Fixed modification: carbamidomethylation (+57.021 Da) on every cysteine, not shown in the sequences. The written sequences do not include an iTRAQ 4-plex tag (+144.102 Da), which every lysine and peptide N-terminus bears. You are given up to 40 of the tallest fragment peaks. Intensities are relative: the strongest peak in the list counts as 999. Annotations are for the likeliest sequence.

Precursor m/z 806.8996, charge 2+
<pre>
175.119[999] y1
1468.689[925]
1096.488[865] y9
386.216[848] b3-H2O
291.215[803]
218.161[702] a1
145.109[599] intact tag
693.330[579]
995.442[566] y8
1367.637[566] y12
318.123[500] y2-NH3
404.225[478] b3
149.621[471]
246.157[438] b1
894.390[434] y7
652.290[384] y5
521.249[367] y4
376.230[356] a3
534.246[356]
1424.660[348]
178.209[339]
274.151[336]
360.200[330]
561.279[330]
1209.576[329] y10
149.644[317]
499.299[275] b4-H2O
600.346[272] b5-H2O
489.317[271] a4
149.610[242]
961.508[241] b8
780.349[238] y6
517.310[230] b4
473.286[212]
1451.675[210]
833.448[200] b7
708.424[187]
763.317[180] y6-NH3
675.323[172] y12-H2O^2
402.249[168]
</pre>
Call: TGTLTTNQMSVCR
Confidence: 0.99
Runners-up: none close
Elemental formula: C61[13C]3H113N20[15N]O23S2 | Theoretical neutral mass: 1611.7831 Da | Error: +1.0 ppm | Bond coverage: 9 of 12 | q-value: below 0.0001 | Order not shown by the fragments: G2-T3, S10-C12

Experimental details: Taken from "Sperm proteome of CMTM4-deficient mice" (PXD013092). The biological source of the sample is Mus musculus. The proteins underwent trypsin digestion. The spectra were recorded on Q Exactive.